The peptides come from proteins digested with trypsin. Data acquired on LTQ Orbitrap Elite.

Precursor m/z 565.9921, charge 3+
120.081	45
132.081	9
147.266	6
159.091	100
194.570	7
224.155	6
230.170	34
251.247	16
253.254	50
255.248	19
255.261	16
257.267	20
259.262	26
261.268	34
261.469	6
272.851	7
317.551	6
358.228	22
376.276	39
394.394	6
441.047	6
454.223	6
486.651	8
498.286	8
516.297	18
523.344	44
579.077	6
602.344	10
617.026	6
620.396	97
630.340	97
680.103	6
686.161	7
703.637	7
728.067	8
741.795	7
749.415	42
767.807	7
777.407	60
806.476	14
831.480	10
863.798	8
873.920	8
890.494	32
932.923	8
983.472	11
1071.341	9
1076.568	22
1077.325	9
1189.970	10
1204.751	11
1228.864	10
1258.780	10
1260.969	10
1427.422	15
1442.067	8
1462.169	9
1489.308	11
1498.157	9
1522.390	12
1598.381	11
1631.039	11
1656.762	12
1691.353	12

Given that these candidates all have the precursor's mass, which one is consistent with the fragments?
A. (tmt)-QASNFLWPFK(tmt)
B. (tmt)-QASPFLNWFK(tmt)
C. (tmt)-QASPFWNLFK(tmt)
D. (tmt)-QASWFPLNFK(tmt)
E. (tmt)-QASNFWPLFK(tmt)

It's A: (tmt)-QASNFLWPFK(tmt). Matched fragment ions of the b and y series: 10 for A, 4 for B, 4 for C, 4 for D and 6 for E.

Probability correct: 0.99
Assigned peaks:
m/z 120.08: imm F
m/z 159.09: imm W
m/z 230.17: cleaved tag
m/z 358.23: b1
m/z 376.28: y1
m/z 498.29: b3-H2O
m/z 516.30: b3
m/z 523.34: y2
m/z 602.34: a4
m/z 620.40: y3
m/z 630.34: b4
m/z 749.42: a5
m/z 777.41: b5
m/z 806.48: y4
m/z 890.49: b6
m/z 1076.57: b7